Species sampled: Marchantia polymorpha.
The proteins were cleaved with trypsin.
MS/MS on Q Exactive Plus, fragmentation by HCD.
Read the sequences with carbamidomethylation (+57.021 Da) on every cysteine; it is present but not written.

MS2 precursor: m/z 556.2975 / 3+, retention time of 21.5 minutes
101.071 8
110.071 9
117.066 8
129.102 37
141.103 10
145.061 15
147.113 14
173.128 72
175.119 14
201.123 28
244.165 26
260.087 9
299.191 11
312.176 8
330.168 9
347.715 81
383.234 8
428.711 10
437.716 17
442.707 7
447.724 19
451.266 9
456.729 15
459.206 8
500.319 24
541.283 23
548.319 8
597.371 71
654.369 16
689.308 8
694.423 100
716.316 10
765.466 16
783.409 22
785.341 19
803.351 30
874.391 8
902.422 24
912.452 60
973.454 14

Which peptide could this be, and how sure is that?
- SGDN[Deamidated]GKGVSVAPPPQKK | fairly high, 90%

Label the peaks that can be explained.
y_1 147.113 | y_4 500.319 | y_5 597.371 | y_5++ 299.191 | y_6 694.423 | y_6++ 347.715 | y_7 765.466 | y_7++ 383.234 | b_2 145.061 | b_3 260.087 | b_8 716.316 | b_9 803.351 | b_10 902.422 | b_11 973.454 | y_1-H2O 129.102 | b_9-H2O 785.341 | b_10-H2O++ 442.707 | a_2 117.066 | internal PPQK 451.266 | internal PPPQK 548.319 | Q immonium 101.071